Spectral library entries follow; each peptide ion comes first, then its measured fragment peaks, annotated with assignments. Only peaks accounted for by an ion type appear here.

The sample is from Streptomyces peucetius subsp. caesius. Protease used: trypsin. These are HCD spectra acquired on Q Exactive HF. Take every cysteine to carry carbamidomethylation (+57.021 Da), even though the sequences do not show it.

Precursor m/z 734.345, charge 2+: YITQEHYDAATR
101.071,0.031 [imm. Q]
110.072,0.135 [imm. H]
112.087,0.037 [imm. R-17]
136.076,0.708 [imm. Y]
158.093,0.088 [y1-17]
175.119,0.369 [y1]
212.103,0.035 [TQ-18 internal]
215.139,0.034 [IT internal]
230.114,0.233 [TQ internal]
240.097,0.028 [QE-18 internal]
249.099,0.037 [EH-18 internal]
249.160,1.000 [a2]
258.108,0.050 [QE internal]
259.142,0.057 [b2-18]
267.109,0.035 [EH internal]
277.155,0.344 [b2]
347.204,0.064 [y3]
359.157,0.099 [TQE internal]
360.193,0.050 [b3-18]
378.204,0.063 [b3]
417.198,0.161 [y7^2+]
418.242,0.551 [y4]
472.715,0.046 [y8-18^2+]
481.719,0.036 [y8^2+]
496.216,0.052 [TQEH internal]
533.267,0.241 [y5]
536.745,0.051 [y9-18^2+]
537.235,0.143 [y9-17^2+]
587.269,0.082 [y10-18^2+]
596.274,0.560 [y10^2+]
635.303,0.036 [b5]
652.815,0.076 [y11^2+]
696.332,0.428 [y6]
725.842,0.051 [p-17^2+]
744.370,0.035 [a6]
772.359,0.052 [b6]
816.366,0.038 [y7-17]
833.392,0.658 [y7]
935.429,0.027 [b7]
944.419,0.089 [y8-18]
962.434,0.389 [y8]
1050.453,0.058 [b8]
1073.463,0.076 [y9-17]
1090.489,0.191 [y9]
1173.536,0.033 [y10-18]
1174.506,0.032 [b10-18]
1191.540,0.522 [y10]
Confidence: 90%